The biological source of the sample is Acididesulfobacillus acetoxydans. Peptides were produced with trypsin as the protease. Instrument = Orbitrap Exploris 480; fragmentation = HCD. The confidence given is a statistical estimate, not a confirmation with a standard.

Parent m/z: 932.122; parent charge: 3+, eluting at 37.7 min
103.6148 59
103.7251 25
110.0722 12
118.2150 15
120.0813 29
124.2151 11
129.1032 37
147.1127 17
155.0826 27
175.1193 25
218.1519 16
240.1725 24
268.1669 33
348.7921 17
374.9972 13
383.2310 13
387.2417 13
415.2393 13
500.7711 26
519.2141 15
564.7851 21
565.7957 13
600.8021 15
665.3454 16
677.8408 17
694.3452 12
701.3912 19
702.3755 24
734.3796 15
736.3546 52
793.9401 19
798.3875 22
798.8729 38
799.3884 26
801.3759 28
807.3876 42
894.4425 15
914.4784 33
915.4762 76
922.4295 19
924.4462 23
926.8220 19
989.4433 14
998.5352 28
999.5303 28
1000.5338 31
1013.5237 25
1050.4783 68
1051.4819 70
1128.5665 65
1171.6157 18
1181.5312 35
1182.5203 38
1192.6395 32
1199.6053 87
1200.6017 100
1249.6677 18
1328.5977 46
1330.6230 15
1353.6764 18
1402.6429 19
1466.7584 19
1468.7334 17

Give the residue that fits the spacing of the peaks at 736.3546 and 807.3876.
gap=71.0330; residue=alanine (A); residue mass=71.0371

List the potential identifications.
AERDLSELVDAPGIFMGADAPYEEAK, probability 0.99

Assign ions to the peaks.
b11 iso1	1200.6017
b11	1199.6053
y10 iso1	1051.4819
y10	1050.4783
b10	1128.5665
y6	736.3546
y12	1328.5977
y7	807.3876
y1-H2O	129.1032
y11	1181.5312
internal PGI	268.1669
b8	914.4784
immonium F	120.0813
b7	801.3759
b9	1013.5237
y15++	798.3875
b10++	564.7851
y8	922.4295
b14	1466.7584
b13	1353.6764
y1	147.1127
y2	218.1519
internal PYEE	519.2141
internal PGIF	415.2393